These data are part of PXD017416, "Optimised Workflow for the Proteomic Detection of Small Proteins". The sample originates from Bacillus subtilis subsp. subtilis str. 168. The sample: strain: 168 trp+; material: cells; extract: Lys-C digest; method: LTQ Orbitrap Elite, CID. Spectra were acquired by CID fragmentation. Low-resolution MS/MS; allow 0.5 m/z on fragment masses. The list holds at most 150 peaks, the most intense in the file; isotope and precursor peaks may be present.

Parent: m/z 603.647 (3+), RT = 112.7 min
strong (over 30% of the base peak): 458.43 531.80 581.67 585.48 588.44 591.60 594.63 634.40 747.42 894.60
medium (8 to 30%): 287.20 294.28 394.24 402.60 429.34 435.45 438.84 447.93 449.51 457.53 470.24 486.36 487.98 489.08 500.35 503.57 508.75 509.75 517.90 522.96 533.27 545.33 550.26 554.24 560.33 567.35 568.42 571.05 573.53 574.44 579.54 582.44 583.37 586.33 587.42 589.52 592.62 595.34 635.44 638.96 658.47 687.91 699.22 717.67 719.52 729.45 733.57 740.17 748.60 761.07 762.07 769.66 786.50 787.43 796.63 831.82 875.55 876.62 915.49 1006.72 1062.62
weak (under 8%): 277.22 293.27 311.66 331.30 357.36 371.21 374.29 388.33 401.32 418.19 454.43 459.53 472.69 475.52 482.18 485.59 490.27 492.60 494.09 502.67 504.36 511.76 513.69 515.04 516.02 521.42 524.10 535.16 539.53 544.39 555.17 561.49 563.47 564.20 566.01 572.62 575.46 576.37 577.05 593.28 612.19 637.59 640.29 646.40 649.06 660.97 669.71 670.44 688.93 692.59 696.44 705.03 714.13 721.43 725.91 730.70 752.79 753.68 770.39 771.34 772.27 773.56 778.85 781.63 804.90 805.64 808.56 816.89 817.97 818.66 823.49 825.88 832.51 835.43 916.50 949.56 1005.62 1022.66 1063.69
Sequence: [+57.0215]-TKEEIEQFLTDSLAK (0.65)
Precursor neutral mass: 1807.919 Da
Fragment annotation:
  287.20 b2
  331.30 y3
  394.24 b6 2+
  447.93 y8 2+
  458.43 b7 2+
  531.80 b8 2+
  533.27 y5
  545.33 b4
  588.44 b9 2+
  634.40 y6
  635.44 y6 M+1
  638.96 b10 2+
  658.47 b5
  740.17 b12 2+
  747.42 y7
  748.60 y7 M+1
  787.43 b6
  796.63 b13 2+
  894.60 y8
  915.49 b7
  916.50 b7 M+1
  1022.66 y9
  1062.62 b8
  1063.69 b8 M+1